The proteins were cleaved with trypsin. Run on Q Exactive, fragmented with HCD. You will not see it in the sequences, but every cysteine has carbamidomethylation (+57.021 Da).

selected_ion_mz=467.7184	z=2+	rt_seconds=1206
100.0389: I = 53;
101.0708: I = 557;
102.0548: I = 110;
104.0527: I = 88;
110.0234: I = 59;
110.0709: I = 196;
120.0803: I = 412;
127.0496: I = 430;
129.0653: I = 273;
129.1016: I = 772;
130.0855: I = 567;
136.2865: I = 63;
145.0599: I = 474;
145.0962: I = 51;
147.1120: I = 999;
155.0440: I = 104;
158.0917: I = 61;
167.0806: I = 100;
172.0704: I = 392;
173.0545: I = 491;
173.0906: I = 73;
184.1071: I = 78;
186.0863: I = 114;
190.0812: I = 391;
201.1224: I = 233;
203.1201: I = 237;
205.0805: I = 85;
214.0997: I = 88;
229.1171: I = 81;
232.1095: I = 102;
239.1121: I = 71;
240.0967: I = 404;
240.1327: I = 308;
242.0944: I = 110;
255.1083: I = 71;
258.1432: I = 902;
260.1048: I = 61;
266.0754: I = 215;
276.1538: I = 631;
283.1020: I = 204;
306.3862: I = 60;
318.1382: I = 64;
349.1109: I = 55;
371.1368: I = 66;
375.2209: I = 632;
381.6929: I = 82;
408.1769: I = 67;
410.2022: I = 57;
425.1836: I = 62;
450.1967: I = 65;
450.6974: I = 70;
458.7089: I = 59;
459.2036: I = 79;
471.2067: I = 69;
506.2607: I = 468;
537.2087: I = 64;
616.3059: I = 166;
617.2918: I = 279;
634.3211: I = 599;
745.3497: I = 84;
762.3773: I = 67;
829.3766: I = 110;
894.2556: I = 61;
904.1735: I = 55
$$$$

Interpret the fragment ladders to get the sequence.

The neutral mass is 933.422 Da for the 2+ precursor at m/z 467.7184.

y ladder as read from the C-terminus, with water plus a proton (19.018) as the base:
y1 147.1120: +128.0942 = K
y2 276.1538: +129.0418 = E
y3 375.2209: +99.0671 = V
y4 506.2607: +131.0398 = M
y5 634.3211: +128.0604 = Q
y6 762.3773: +128.0562 = Q
The whole peptide (MH+) lies 172.05 above the last y ion, matching tentatively D + G, order unknown

From these steps alone: [172.05]QQMVEK.

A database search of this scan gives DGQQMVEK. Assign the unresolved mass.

Gap 172.05 -> DG (172.048)
Peptide mass: 933.423 Da (calculated).

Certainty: 99%
Matched peaks: 147.1120: y1 | 276.1538: y2 | 375.2209: y3 | 506.2607: y4 | 634.3211: y5 | 762.3773: y6 | 381.6929: y6^2+ | 410.2022: y7^2+ | 173.0545: b2 | 129.1016: y1-H2O | 130.0855: y1-NH3 | 258.1432: y2-H2O | 616.3059: y5-H2O | 617.2918: y5-NH3 | 745.3497: y6-NH3 | 155.0440: b2-H2O | 283.1020: b3-H2O | 145.0599: a2 | 458.7089: p-H2O^2+ | 459.2036: p-NH3^2+ | 158.0917: internal GQ-CO | 186.0863: internal GQ | 201.1224: internal VE-CO | 229.1171: internal VE | 232.1095: internal QM-CO | 260.1048: internal QM | 101.0708: imm Q | 102.0548: imm E | 104.0527: imm M